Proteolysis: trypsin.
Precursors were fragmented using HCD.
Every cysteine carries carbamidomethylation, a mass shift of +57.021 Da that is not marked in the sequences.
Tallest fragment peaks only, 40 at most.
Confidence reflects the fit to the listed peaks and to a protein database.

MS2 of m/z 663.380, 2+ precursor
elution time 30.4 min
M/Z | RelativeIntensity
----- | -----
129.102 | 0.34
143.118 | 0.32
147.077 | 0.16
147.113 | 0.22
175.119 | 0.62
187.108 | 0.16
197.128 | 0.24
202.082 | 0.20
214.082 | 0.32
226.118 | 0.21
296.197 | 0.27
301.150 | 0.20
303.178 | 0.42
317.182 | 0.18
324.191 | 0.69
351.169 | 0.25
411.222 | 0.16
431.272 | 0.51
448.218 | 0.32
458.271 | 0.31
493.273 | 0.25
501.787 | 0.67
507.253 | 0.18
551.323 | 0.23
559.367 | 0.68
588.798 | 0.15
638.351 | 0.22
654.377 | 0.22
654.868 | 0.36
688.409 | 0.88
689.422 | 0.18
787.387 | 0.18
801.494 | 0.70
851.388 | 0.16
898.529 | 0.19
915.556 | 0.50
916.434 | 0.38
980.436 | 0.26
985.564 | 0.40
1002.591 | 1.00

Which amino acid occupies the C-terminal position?
Arginine, written R.

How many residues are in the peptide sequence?
Residues: 11.

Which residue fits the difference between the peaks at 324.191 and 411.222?
The gap equals 87.031 and corresponds to serine (S), which has a residue mass of 87.032.

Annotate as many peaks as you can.
y1 +R at 175.119, y2 +Q at 303.178, y3 +K at 431.272, y4 +K at 559.367, y5 +E at 688.409, y6 +L at 801.494, y7++ +N at 458.271, y8++ +S at 501.787, y9++ +V at 551.323, b3 +[-17.0265]-QLV at 324.191, b4 +S at 411.222, b6 +NL at 638.351, y8-NH3++ at 493.273, b5-H2O at 507.253, a2 at 197.128, a3 at 296.197, prec-H2O++ at 654.377, prec-NH3++ at 654.868, int(VS) at 187.108, int(SN) at 202.082, int(VSN) at 301.150

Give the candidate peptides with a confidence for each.
[-17.0265]-QLVSNLEKKQR (firm)

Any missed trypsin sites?
Missed after K8 and K9; count 2.

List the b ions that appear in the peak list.
b3, b4 and b6.

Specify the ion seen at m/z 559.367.
m/z 559.367 is assigned as y4, that is, the last 4 residues (KKQR), charge 1+.

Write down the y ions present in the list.
y1, y2, y3, y4, y5, y6, y7, y8 and y9.